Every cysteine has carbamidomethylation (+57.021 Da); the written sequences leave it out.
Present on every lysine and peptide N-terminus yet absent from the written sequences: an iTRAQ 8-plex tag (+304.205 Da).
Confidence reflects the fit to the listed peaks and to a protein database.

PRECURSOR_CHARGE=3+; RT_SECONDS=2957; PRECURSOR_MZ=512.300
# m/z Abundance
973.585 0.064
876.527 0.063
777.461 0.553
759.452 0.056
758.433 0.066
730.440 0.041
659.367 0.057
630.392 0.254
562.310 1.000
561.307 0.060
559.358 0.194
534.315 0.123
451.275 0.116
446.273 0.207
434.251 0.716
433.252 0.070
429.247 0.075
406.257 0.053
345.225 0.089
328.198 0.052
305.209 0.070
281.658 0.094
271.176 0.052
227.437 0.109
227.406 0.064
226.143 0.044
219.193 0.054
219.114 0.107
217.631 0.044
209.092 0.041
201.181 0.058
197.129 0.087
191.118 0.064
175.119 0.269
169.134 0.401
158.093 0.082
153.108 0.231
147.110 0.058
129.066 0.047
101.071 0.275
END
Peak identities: b2 = 562.310, b1 = 434.251, y7 = 777.461, PV-CO internal = 169.134, immonium Q = 101.071, y1 = 175.119, y6 = 630.392, y4 = 446.273, y5 = 559.358, a2 = 534.315, FA internal = 219.114, y3 = 345.225, PV internal = 197.129, y1-NH3 = 158.093, y4-NH3 = 429.247, b4 = 758.433, FA-CO internal = 191.118, y9 = 973.585, y8 = 876.527, b3 = 659.367, y7-H2O = 759.452, a1 = 406.257, y3-NH3 = 328.198, y2-NH3 = 271.176, a4 = 730.440
Putative peptide: EQPVFALTGLR (confidence 0.99)
Modifications: only the fixed ones
Monoisotopic mass: 1533.8822 Da
Observed mass: 1533.878 Da

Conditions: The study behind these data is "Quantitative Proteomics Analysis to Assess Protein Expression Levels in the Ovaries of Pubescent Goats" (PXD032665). The sample comes from Capra hircus. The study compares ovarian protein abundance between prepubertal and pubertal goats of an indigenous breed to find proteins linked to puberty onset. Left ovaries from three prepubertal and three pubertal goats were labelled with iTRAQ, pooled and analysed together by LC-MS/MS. The sample: strain: Anhui white goat; material: ovary; itraq mix: prepubertal and pubertal ovaries. Protein cleavage by trypsin. The measurements were made on Q Exactive HF.